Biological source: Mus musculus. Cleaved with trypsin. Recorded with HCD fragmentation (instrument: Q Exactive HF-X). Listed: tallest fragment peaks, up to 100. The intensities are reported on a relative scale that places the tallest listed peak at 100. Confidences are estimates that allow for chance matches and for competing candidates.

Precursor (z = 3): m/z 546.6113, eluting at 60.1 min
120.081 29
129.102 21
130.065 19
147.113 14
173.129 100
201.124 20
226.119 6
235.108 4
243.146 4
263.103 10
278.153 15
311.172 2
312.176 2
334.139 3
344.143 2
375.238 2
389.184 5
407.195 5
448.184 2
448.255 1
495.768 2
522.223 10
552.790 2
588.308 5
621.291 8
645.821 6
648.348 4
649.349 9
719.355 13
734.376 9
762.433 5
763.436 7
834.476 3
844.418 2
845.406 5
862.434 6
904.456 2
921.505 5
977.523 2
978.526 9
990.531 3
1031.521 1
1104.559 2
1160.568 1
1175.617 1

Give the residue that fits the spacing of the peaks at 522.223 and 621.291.
Spacing 99.068 -> valine (V), residue mass 99.068.

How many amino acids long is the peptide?
Residues: 14.

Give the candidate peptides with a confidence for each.
  SLFDANKQLVDEMK, firm

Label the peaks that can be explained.
imm(F) 120.081
y1-H2O 129.102
y1 147.113
a2 173.129
b2 201.124
internal-FD-CO 235.108
internal-NK 243.146
internal-FD 263.103
y2 278.153
internal-FDA 334.139
internal-VDE 344.143
y3-H2O 389.184
y3 407.195
internal-FDAN 448.184
y8^2 495.768
y4 522.223
y9^2 552.790
y10^2 588.308
y5 621.291
y11^2 645.821
y12^2 719.355
y6 734.376
y7-H2O 844.418
y7-NH3 845.406
y7 862.434
b8 904.456
y8 990.531
y10 1175.617

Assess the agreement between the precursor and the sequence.
Theoretical m/z 546.6116; mass error -0.6 ppm.

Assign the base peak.
m/z 173.129, ion a2, the first 2 residues (SL), charge 1+, minus CO.

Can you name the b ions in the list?
b2 and b8.

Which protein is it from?
Structural maintenance of chromosomes flexible hinge domain-containing protein 1 (Smchd1, Q6P5D8), residues 1643 to 1656.